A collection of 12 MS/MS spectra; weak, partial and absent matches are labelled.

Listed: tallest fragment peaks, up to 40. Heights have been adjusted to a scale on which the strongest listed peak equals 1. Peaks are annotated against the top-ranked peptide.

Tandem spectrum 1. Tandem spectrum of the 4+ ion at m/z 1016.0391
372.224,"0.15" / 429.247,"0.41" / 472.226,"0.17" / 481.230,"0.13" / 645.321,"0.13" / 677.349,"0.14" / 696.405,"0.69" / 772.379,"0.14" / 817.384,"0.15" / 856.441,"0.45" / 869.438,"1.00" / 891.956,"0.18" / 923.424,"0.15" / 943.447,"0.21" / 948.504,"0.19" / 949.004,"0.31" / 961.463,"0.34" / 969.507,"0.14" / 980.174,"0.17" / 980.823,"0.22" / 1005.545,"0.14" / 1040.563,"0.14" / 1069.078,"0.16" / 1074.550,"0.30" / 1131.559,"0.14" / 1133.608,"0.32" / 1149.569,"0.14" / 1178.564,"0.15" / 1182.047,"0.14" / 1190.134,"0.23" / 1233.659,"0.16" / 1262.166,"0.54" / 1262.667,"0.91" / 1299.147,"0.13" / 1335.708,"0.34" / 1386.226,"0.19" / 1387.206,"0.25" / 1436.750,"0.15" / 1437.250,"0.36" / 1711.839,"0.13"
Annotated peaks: 372.224 (y3 +PQK), 696.405 (y7), 856.441 (y8 +C[+57.0215]), 969.507 (y9 +L), 1040.563 (y10 +A), 891.956 (y17²⁺), 948.504 (y18²⁺ +I), 1069.078 (y20²⁺ +QL), 1133.608 (y21²⁺ +E), 1190.134 (y22²⁺ +L), 1233.659 (y23²⁺ +S), 1262.166 (y24²⁺ +G), 1335.708 (y25²⁺ +F), 1386.226 (y26²⁺ +T), 1436.750 (y27²⁺ +T), 429.247 (b4), 645.321 (b6 +TD), 961.463 (b9 +SQT), 481.230 (b9²⁺), 1074.550 (b10 +L), 943.447 (b9-H2O), 472.226 (b9-H2O²⁺), 1387.206 (b26-H2O²⁺), 949.004 (y18²⁺+i), 1262.667 (y24²⁺+i), 1437.250 (y27²⁺+i)
Best hit: SVNKTDSQTLLTTFGSLEQLIAASREDLALC[+57.0215]PGLGPQK as its M+2 isotope
Certainty: firm, 99%
Lower-ranked matches: none
Mods: carbamidomethylation on C31 | Bond coverage: 19 of 37 | Residues whose order the peaks leave open: S1-K4, T5-D6, S7-T9, Q19-L20, A22-L28, P32-G35, P36-K38

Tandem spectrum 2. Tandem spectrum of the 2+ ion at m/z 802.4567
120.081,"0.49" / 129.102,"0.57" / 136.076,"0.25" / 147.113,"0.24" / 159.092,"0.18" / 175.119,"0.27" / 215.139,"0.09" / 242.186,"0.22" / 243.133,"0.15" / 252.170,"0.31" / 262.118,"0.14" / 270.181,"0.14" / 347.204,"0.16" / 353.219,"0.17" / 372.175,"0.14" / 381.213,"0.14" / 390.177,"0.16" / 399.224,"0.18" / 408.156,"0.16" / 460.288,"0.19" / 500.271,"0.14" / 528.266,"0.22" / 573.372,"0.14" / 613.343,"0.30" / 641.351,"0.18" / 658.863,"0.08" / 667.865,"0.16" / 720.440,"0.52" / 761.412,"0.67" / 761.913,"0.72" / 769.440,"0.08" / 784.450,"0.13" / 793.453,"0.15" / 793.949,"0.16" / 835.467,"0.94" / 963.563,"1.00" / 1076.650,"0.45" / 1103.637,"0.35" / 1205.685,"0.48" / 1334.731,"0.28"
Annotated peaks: 175.119 (y1 +R), 347.204 (y3 +TA), 460.288 (y4 +L), 573.372 (y5 +L), 720.440 (y6 +F), 835.467 (y7 +D), 963.563 (y8 +K), 1076.650 (y9 +I), 1205.685 (y10 +E), 1334.731 (y11 +E), 667.865 (y11²⁺), 270.181 (b2 +[+27.9949]-KI), 399.224 (b3 +E), 528.266 (b4 +E), 641.351 (b5 +I), 769.440 (b6 +K), 658.863 (y11-H2O²⁺), 252.170 (b2-H2O), 381.213 (b3-H2O), 129.102 (a1), 242.186 (a2), 500.271 (a4), 793.453 (prec-H2O²⁺), 793.949 (prec-NH3²⁺), 215.139 (int. LT), 243.133 (int. IE), 372.175 (int. IEE), 120.081 (immonium F)
Best hit: [+27.9949]-KIEEIKDFLLTAR
Certainty: speculative, 35%
Lower-ranked matches: none

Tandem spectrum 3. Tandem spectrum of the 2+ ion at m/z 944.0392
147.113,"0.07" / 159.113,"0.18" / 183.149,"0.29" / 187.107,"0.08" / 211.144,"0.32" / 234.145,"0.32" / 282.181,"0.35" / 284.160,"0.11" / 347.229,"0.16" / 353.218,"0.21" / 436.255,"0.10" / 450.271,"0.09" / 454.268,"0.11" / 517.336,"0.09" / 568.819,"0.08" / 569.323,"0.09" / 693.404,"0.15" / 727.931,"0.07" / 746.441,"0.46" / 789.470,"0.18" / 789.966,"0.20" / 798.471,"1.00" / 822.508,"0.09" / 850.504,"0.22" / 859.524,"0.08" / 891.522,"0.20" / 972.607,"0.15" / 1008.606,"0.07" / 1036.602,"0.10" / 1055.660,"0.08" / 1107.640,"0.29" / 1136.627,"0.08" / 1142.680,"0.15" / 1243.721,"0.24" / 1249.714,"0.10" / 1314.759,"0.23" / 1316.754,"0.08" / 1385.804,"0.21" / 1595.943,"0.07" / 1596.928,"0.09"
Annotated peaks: none
Best hit: no peptide assigned

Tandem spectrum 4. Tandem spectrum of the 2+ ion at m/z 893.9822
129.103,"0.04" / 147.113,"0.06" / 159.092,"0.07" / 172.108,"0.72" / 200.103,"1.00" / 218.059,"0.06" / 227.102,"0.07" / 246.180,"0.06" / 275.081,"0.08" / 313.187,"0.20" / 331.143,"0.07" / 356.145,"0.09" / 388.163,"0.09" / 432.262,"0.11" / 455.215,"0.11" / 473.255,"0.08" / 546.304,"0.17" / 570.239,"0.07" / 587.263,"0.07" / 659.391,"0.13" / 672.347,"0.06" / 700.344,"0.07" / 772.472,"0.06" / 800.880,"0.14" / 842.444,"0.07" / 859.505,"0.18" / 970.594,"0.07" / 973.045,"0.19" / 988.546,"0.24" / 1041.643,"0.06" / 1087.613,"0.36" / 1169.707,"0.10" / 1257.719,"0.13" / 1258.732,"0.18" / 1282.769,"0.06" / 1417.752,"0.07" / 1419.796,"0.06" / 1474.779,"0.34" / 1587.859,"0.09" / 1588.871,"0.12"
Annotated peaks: 147.113 (y1 +K), 246.180 (y2 +V), 432.262 (y3 +W), 546.304 (y4 +N), 659.391 (y5 +L), 772.472 (y6 +I), 859.505 (y7 +S), 988.546 (y8 +E), 1087.613 (y9 +V), 1257.719 (y11 +GI), 1417.752 (y12 +C[+57.0215]), 1474.779 (y13 +G), 1587.859 (y14 +I), 200.103 (b2 +[+57.0215]-AA), 313.187 (b3 +I), 587.263 (b6 +GC[+57.0215]G), 700.344 (b7 +I), 129.103 (y1-H2O), 172.108 (a2), 672.347 (a7), 218.059 (int. GC[+57.0215]), 275.081 (int. GC[+57.0215]G), 331.143 (int. IGC[+57.0215]), 388.163 (int. IGC[+57.0215]G), 159.092 (immonium W), 1258.732 (y11+i), 1588.871 (y14+i)
Best hit: [+57.0215]-AAIGC[+57.0215]GIVESILNWVK
Certainty: fair, 70%
Lower-ranked matches: none

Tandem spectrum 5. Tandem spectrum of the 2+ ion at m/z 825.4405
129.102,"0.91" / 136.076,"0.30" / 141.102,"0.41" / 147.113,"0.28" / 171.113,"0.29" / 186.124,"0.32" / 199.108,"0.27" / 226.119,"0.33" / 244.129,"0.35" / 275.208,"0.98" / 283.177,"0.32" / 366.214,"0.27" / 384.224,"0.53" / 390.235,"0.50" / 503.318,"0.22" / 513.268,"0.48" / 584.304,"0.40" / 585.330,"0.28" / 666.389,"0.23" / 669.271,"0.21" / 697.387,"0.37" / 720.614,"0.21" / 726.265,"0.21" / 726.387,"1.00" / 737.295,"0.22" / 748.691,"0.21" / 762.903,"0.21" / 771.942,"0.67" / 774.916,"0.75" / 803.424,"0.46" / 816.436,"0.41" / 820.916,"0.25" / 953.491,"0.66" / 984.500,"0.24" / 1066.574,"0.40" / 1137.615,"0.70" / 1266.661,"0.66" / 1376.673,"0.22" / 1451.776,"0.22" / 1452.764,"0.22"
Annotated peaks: 147.113 (y1 +K), 275.208 (y2 +K), 390.235 (y3 +D), 503.318 (y4 +I), 666.389 (y5 +Y), 953.491 (y8 +EGT), 1066.574 (y9 +I), 1137.615 (y10 +A), 1266.661 (y11 +E), 1451.776 (y12 +K[+57.0215]), 726.387 (y12²⁺), 774.916 (y13²⁺ +P), 199.108 (b2 +TP), 384.224 (b3 +K[+57.0215]), 513.268 (b4 +E), 584.304 (b5 +A), 697.387 (b6 +I), 984.500 (b9 +EGT), 129.102 (y1-H2O), 366.214 (b3-H2O), 171.113 (a2), 816.436 (prec-H2O²⁺), 244.129 (int. DK), 283.177 (int. PK[+57.0215]), 136.076 (immonium Y)
Best hit: TPK[+57.0215]EAIEGTYIDKK
Certainty: good, 90%
Lower-ranked matches: none
Mods: carbamidomethylation on K3 | Bond coverage: 11 of 13 | Residues whose order the peaks leave open: E7-T9

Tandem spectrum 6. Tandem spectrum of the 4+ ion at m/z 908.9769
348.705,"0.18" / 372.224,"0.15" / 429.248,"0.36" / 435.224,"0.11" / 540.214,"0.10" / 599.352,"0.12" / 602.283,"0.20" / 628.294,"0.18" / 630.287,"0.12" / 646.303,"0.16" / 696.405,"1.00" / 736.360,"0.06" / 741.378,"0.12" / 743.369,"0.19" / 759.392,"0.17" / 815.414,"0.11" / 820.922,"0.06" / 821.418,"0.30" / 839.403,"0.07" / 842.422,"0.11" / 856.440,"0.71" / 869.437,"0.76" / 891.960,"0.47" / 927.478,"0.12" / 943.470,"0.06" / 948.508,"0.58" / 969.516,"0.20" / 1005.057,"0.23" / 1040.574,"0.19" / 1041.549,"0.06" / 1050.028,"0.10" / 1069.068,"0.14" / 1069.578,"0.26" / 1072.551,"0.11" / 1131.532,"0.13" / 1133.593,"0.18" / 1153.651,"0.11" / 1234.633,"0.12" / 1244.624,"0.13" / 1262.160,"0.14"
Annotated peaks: 372.224 (y3 +PQK), 429.248 (y4 +G), 599.352 (y6 +GL), 696.405 (y7 +P), 348.705 (y7²⁺), 856.440 (y8 +C[+57.0215]), 969.516 (y9 +L), 1040.574 (y10 +A), 1153.651 (y11 +L), 820.922 (y15²⁺), 891.960 (y17²⁺ +AA), 948.508 (y18²⁺ +I), 1005.057 (y19²⁺ +L), 1069.068 (y20²⁺ +Q), 1133.593 (y21²⁺ +E), 1262.160 (y24²⁺ +GSL), 646.303 (b6), 759.392 (b7 +L), 839.403 (y8-NH3), 628.294 (b6-H2O), 741.378 (b7-H2O), 842.422 (b8-H2O), 943.470 (b9-H2O), 821.418 (y15²⁺+i), 1069.578 (y20²⁺+i)
Best hit: TDSQTLLTTFGSLEQLIAASREDLALC[+57.0215]PGLGPQK as its M+2 isotope
Certainty: firm, 99%
Lower-ranked matches: none
Mods: carbamidomethylation on C27 | Bond coverage: 17 of 33 | Residues whose order the peaks leave open: T1-L6, T8-F10, G11-L13, S20-D23, G29-L30, P32-K34

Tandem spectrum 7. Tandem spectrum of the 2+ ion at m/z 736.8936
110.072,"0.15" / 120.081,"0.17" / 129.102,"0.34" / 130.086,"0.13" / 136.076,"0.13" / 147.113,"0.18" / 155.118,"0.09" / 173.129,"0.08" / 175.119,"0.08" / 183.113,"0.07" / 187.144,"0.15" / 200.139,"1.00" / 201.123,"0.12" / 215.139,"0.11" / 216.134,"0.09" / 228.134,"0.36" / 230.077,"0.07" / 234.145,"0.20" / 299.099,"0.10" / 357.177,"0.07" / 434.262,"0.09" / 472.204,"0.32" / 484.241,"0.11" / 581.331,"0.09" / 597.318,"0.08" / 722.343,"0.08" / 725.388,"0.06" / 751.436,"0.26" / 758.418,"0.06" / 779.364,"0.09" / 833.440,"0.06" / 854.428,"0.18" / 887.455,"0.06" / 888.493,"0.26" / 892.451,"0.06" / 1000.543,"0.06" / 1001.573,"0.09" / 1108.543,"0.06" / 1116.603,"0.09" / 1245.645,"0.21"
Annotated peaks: 147.113 (y1 +K), 234.145 (y2 +S), 434.262 (y4 +SL), 581.331 (y5 +F), 751.436 (y7 +GL), 888.493 (y8 +H), 1001.573 (y9 +I), 1116.603 (y10 +D), 1245.645 (y11 +E), 228.134 (b2 +[+57.0215]-AV), 357.177 (b3 +E), 472.204 (b4 +D), 722.343 (b6 +IH), 779.364 (b7 +G), 892.451 (b8 +L), 129.102 (y1-H2O), 130.086 (y1-NH3), 216.134 (y2-H2O), 1108.543 (b10-H2O), 200.139 (a2), 173.129 (int. SL-CO), 183.113 (int. SL-H2O), 201.123 (int. SL), 110.072 (immonium H), 120.081 (immonium F)
Best hit: [+57.0215]-AVEDIHGLFSLSK
Certainty: fair, 65%
Lower-ranked matches: none

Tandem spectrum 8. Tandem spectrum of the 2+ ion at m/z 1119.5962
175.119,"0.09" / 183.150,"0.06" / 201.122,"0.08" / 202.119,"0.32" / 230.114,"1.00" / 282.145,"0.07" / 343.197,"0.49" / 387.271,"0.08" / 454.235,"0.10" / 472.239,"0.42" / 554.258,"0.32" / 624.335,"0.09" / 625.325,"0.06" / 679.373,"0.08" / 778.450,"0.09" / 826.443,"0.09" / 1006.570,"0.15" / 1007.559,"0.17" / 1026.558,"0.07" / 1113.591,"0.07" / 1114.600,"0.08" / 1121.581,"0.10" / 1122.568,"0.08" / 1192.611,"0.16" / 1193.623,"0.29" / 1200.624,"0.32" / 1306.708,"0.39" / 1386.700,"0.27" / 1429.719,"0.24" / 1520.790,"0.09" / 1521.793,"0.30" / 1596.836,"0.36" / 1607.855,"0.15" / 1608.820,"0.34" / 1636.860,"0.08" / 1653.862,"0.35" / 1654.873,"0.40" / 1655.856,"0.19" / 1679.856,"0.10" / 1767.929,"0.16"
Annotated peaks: 679.373 (y6), 826.443 (y7 +F), 1026.558 (y9 +SL), 1113.591 (y10 +S), 1200.624 (y11 +S), 1386.700 (y12 +W), 1596.836 (y14 +PL), 1653.862 (y15 +G), 230.114 (b2 +[+57.0215]-TA), 343.197 (b3 +I), 472.239 (b4 +E), 624.335 (b6-H2O), 202.119 (a2), 201.122 (int. SL), 1114.600 (y10+i), 1654.873 (y15+i)
Best hit: [+57.0215]-TAIELGPLWSSSLFNTGFLK
Certainty: fair, 65%
Lower-ranked matches: none

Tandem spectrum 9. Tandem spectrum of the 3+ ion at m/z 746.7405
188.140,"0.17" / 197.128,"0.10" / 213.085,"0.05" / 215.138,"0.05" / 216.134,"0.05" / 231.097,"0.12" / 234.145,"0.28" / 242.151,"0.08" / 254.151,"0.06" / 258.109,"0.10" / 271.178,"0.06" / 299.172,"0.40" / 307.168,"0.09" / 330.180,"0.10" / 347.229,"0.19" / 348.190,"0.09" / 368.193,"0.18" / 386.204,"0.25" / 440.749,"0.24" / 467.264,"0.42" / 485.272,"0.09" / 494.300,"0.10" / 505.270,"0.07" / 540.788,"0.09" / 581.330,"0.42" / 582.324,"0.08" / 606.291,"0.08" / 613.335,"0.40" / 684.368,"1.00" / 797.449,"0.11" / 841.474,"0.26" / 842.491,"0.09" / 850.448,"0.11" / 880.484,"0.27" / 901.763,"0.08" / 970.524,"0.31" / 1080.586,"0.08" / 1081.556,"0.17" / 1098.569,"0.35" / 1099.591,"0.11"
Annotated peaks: 234.145 (y2 +SK), 347.229 (y3 +I), 494.300 (y4 +F), 581.330 (y5 +S), 841.474 (y7 +FI), 970.524 (y8 +E), 299.172 (b2 +[+57.0215]-LQ), 386.204 (b3 +S), 485.272 (b4 +V), 613.335 (b5 +Q), 684.368 (b6 +A), 797.449 (b7 +L), 216.134 (y2-H2O), 1081.556 (y9-NH3), 540.788 (y9-H2O²⁺), 368.193 (b3-H2O), 467.264 (b4-H2O), 880.484 (b8-H2O), 271.178 (a2), 197.128 (int. LT-H2O), 213.085 (int. TE-H2O), 215.138 (int. LT), 231.097 (int. TE), 242.151 (int. IQ), 258.109 (int. QE), 330.180 (int. FIS-H2O), 348.190 (int. FIS)
Best hit: [+57.0215]-LQSVQALTEIQEFISFISK
Certainty: fair, 75%
Lower-ranked matches: none

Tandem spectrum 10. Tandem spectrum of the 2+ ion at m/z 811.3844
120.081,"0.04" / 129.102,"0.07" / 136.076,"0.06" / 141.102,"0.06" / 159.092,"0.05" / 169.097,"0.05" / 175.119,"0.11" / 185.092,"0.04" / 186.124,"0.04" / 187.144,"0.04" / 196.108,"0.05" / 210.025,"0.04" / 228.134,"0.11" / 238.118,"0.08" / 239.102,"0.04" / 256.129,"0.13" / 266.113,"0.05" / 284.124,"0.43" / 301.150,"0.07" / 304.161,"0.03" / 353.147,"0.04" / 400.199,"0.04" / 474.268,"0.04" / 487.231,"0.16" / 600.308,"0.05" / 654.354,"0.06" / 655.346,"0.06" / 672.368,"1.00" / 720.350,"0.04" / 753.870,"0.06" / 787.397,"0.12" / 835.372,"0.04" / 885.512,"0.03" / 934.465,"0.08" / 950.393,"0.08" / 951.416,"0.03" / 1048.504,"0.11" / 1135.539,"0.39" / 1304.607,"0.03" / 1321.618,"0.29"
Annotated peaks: 175.119 (y1 +R), 304.161 (y2 +E), 474.268 (y4 +GL), 672.368 (y6 +PT), 787.397 (y7 +D), 934.465 (y8 +F), 1048.504 (y9 +N), 1135.539 (y10 +S), 1321.618 (y11 +W), 753.870 (y12²⁺ +K[+57.0215]), 301.150 (b2 +DK[+57.0215]), 487.231 (b3 +W), 835.372 (b6 +SNF), 950.393 (b7 +D), 654.354 (y6-H2O), 655.346 (y6-NH3), 284.124 (b2-NH3), 238.118 (int. PTG-H2O), 256.129 (int. PTG), 120.081 (immonium F), 159.092 (immonium W)
Best hit: DK[+57.0215]WSNFDPTGLER
Certainty: fair, 65%
Lower-ranked matches: [+57.0215]-DKWSNFDPTGLER, speculative, 10%

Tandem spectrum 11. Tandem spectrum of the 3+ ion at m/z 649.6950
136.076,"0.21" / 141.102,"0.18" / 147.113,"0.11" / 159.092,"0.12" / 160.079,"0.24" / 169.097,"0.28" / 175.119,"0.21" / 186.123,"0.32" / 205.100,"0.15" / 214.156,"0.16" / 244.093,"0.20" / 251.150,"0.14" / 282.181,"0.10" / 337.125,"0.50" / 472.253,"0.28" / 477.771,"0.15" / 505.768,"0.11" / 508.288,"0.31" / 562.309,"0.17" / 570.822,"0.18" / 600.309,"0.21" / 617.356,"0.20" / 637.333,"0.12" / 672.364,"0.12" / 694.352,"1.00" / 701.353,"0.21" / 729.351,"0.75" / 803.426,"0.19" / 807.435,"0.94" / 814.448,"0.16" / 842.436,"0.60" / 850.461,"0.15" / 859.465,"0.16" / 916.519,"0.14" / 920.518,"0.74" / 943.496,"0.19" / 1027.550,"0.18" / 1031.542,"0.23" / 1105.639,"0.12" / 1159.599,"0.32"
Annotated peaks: 175.119 (y1 +R), 508.288 (y4 +YGL), 637.333 (y5 +E), 694.352 (y6 +G), 807.435 (y7 +I), 920.518 (y8 +L), 1105.639 (y9 +K[+57.0215]), 472.253 (b4), 600.309 (b5 +Q), 729.351 (b6 +E), 842.436 (b7 +L), 1027.550 (b8 +K[+57.0215]), 570.822 (b9²⁺ +L), 505.768 (b8-NH3²⁺), 562.309 (b9-NH3²⁺), 701.353 (a6), 244.093 (int. DQ), 136.076 (immonium Y)
Best hit: SRLDQELK[+57.0215]LIGEYGLR
Certainty: good, 90%
Lower-ranked matches: none
Mods: carbamidomethylation on K8 | Bond coverage: 10 of 15 | Residues whose order the peaks leave open: S1-D4, Y13-L15

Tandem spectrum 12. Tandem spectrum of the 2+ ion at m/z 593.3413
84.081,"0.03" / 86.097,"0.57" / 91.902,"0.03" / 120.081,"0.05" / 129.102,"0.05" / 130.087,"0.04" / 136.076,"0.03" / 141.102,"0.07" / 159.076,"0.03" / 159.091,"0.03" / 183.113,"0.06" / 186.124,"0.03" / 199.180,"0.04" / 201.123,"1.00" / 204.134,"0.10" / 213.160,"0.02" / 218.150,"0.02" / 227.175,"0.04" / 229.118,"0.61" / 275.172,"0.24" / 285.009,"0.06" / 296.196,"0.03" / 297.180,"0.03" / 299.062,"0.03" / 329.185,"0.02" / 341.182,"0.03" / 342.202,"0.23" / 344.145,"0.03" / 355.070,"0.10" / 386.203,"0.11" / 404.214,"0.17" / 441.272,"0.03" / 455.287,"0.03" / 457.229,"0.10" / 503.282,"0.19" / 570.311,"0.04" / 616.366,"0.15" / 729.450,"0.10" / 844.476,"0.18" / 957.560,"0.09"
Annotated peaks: 204.134 (y1 +K[+57.0215]), 275.172 (y2 +A), 404.214 (y3 +E), 503.282 (y4 +V), 616.366 (y5 +L), 729.450 (y6 +L), 844.476 (y7 +D), 957.560 (y8 +L), 229.118 (b2 +DL), 342.202 (b3 +L), 457.229 (b4 +D), 570.311 (b5 +L), 186.124 (y1-H2O), 386.203 (y3-H2O), 201.123 (a2), 199.180 (int. LL-CO), 213.160 (int. LV), 227.175 (int. LL), 441.272 (int. DLLV), 455.287 (int. LLDL), 86.097 (immonium L/I)
Best hit: DLLDLLVEAK[+57.0215]
Certainty: tentative, 45%
Lower-ranked matches: DLLDLLVE[+57.0215]AK, speculative, 30%

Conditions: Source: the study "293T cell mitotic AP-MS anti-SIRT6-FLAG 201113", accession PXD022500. Source organism: Homo sapiens. Sample conditions: strain: HEK293T; material: cells; treatment: paclitaxel (mitotic arrest); time: mitosis; medium: DMEM with 10% fetal bovine serum; extract: anti-FLAG immunoprecipitation, in-gel digest. Digestion: trypsin. MS instrument: Q Exactive HF | fragmentation: HCD.